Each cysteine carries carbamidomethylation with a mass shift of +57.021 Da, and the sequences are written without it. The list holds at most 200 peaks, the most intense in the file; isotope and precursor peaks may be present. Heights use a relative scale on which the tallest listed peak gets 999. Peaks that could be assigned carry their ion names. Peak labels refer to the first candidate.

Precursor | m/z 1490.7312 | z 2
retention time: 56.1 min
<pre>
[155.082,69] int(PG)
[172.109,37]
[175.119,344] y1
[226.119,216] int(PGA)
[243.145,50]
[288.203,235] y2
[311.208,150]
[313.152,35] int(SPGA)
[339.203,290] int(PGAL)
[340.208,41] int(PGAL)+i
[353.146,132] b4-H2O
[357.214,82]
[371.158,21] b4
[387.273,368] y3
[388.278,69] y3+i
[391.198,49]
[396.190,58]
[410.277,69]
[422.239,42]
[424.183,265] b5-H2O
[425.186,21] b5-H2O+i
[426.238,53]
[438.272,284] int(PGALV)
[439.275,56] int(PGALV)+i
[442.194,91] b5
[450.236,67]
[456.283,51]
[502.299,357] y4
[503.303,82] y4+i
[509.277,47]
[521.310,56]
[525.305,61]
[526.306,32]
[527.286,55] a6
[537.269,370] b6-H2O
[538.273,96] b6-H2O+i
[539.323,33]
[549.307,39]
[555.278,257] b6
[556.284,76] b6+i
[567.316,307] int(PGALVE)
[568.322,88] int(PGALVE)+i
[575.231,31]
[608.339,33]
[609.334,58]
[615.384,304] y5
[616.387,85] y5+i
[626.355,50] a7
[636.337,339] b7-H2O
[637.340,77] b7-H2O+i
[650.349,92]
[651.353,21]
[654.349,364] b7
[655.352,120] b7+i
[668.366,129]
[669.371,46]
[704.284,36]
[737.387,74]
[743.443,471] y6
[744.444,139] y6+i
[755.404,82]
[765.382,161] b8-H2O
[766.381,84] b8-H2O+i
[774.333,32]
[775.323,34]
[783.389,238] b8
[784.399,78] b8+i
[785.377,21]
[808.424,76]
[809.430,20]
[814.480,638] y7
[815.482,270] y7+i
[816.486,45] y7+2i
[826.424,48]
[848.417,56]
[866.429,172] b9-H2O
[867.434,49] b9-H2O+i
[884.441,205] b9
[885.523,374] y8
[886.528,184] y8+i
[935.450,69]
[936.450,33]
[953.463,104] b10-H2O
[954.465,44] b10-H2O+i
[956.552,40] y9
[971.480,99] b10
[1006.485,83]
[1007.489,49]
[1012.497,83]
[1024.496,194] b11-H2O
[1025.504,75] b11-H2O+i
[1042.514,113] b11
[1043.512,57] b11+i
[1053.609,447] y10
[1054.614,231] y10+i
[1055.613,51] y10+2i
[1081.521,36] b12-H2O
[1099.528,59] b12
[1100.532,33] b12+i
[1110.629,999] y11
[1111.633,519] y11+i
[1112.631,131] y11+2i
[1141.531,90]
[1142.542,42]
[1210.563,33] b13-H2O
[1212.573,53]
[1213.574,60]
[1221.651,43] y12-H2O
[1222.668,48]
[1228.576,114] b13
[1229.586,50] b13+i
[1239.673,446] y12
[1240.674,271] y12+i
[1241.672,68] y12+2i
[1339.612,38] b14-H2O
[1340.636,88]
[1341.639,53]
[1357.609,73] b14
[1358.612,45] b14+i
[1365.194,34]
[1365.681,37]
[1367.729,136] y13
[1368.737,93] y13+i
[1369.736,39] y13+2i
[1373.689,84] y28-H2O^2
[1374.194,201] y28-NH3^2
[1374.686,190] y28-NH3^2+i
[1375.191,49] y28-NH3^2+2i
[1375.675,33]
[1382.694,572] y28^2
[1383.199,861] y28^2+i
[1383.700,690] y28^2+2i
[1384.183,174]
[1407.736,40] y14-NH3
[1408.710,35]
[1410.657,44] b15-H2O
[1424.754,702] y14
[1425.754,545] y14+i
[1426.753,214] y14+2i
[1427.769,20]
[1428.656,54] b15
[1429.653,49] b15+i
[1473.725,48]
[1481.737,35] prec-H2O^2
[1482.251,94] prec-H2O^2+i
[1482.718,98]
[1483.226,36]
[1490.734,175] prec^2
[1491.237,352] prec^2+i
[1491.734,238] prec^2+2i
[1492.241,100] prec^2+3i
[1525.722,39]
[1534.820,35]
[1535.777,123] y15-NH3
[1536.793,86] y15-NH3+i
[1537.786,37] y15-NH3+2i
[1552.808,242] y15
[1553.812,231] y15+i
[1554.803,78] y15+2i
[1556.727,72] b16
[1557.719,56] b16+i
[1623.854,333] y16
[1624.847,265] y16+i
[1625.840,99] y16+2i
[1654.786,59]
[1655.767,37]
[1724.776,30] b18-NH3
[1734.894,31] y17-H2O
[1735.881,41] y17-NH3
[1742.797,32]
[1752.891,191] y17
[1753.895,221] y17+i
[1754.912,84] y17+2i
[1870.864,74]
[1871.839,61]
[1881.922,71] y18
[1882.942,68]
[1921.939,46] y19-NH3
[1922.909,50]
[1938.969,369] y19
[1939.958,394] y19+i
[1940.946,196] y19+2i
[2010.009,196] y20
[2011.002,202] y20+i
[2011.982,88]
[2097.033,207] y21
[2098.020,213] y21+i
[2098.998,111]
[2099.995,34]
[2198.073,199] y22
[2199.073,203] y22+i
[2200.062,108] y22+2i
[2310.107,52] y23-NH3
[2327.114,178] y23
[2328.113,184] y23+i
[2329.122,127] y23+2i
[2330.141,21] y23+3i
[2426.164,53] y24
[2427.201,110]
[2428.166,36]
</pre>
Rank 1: ESPGALVETSAGEEAQGQEGPAAAQLDVLR
Probability: 99%
Other contenders: none close
Molecular formula: C124H202N36O49
Calculated mass: 2979.4421 Da
Error: +1.9 ppm
Bonds covered: 27 of 29
Protein: Guanine nucleotide exchange factor for Rab-3A (RAB3IL1, Q8TBN0)
Observed mass: 2979.448 Da

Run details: Biological source: Homo sapiens. Protein digestion was performed with trypsin. MS2 fragmentation method: HCD.